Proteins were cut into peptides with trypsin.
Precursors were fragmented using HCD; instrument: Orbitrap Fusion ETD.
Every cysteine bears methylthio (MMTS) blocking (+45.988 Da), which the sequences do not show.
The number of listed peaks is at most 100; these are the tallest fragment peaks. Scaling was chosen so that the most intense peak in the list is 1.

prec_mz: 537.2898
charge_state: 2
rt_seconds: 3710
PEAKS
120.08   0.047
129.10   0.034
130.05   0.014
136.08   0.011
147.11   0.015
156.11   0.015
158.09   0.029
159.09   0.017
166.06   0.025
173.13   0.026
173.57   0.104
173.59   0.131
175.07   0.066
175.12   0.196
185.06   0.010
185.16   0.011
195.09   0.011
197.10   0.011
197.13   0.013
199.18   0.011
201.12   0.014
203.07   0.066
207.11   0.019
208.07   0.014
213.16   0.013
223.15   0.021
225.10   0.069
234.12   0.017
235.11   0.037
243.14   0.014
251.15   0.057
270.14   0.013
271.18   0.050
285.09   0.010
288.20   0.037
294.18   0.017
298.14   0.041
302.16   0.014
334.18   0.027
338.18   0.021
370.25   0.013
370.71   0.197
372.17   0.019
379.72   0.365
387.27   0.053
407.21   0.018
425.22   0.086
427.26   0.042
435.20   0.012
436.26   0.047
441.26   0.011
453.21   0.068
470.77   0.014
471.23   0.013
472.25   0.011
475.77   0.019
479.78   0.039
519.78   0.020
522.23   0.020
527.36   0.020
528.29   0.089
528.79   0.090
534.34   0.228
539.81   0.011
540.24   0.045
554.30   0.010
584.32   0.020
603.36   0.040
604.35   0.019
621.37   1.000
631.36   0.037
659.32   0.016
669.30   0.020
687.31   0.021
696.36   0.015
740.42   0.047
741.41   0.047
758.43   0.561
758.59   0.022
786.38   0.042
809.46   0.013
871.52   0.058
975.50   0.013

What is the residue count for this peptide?
Number of residues: 9.

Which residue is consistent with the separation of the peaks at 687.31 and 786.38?
A gap of 99.07 fits valine (V), residue mass 99.07.

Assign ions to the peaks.
621.37 y5
758.43 y6
379.72 y6^2
534.34 y4
370.71 y6-H2O^2
175.12 y1
528.79 precursor-H2O^2 13C
528.29 precursor-H2O^2
425.22 a4
225.10 int HS
453.21 b4
175.07 a2
203.07 b2
871.52 y7
251.15 int LH
387.27 y3
271.18 y2-NH3
740.42 y6-H2O
120.08 immonium F
436.26 y7^2
741.41 y6-NH3
540.24 b5
427.26 y7-H2O^2
786.38 b7
298.14 b3-H2O
603.36 y5-H2O
479.78 y8^2
235.11 int SF
288.20 y2
158.09 y1-NH3
334.18 int SFV
173.13 int SL-CO
223.15 int LH-CO
338.18 int SLH
687.31 b6
522.23 b5-H2O
669.30 b6-H2O
372.17 int HSF
207.11 int SF-CO
659.32 a6
470.77 y8-H2O^2
201.12 int SL
471.23 int HSFV
370.25 y3-NH3
213.16 int VL
435.20 b4-H2O
197.10 int HS-CO
185.16 int VL-CO
185.06 b2-H2O

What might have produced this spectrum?
DSLHSFVLR, 99%

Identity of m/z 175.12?
m/z 175.12: y1, the last residue (R), charge 1+.

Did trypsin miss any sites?
Missed sites: 0.